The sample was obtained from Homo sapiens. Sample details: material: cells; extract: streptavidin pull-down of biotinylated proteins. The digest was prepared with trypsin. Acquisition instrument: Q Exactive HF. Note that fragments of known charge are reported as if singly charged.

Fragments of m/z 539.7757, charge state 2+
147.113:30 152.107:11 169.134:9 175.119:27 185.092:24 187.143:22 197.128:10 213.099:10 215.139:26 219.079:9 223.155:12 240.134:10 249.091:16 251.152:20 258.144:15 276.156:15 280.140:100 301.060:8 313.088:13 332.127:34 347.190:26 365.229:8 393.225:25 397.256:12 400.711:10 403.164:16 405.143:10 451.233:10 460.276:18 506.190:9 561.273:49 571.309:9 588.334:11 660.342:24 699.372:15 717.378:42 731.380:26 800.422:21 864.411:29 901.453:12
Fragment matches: y6 at 717.378, y1 at 147.113, y7 at 864.411, b2 at 215.139, y3 at 347.190, a2 at 187.143, y4 at 460.276, y2-18 at 258.144, y6-18 at 699.372, y2 at 276.156, y5 at 588.334, b2-18 at 197.128, internal M[Oxidation]EQ at 405.143, internal TM[Oxidation]EQ at 506.190, y5-17 at 571.309
Match: LTM[Oxidation]EQIAEK (almost certain, 99%)
Modifications: oxidation on M3 | Molecular formula: C45H79N11O17S | Calculated mass: 1077.5376 Da | Precursor error: -0.7 ppm | Share of listed intensity explained: 36% | Bond coverage: 7 of 8 | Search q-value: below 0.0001 | Source protein: DNA-directed RNA polymerase II subunit RPB1 (POLR2A, P24928) | Stretches of unproven order: L1-T2